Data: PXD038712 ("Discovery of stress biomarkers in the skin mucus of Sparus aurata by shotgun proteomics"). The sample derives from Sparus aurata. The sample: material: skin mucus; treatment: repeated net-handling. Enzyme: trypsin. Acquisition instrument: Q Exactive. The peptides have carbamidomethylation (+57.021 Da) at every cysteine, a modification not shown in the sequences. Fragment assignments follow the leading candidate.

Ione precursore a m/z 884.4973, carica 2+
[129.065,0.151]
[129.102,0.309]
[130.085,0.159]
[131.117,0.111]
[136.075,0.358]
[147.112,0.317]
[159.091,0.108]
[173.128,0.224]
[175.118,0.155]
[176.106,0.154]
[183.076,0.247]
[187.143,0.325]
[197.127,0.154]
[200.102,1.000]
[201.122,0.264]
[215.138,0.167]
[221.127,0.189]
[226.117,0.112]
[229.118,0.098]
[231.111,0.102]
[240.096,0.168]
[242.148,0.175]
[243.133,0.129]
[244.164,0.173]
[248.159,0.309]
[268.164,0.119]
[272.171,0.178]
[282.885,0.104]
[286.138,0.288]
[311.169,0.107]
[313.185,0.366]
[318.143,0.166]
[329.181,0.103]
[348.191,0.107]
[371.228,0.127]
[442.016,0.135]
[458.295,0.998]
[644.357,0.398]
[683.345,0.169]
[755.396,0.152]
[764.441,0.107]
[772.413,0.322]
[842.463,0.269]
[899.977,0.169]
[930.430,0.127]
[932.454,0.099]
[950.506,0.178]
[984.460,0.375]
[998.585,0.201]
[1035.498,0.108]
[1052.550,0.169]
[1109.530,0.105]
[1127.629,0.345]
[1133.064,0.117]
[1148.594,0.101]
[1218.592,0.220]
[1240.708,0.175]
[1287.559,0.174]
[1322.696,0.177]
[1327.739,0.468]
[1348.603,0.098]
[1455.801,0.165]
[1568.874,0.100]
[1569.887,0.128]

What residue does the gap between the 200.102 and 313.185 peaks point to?
Between the peaks lies a gap of 113.083, matching leucine or isoleucine (L/I), for which the residue mass is 113.084.

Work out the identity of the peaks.
147.112 [y1], 248.159 [y2], 458.295 [y4], 644.357 [y6], 772.413 [y7], 998.585 [y9], 1127.629 [y10], 1240.708 [y11], 1327.739 [y12], 1455.801 [y13], 1568.874 [y14], 200.102 [b2], 313.185 [b3], 129.102 [y1-18], 130.085 [y1-17], 755.396 [y7-17], 183.076 [b2-17], 173.128 [internal SL-28], 187.143 [internal LT-28], 197.127 [internal LT-18], 201.122 [internal SL], 215.138 [internal LT], 242.148 [internal QL], 243.133 [internal LE], 311.169 [internal LQS-18], 329.181 [internal LQS], 1569.887 [y14+i]

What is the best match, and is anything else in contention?
  AQLQSLELIQGEPLTK - high

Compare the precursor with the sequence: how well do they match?
theoretical_mz=884.4962; error=+1.3 ppm.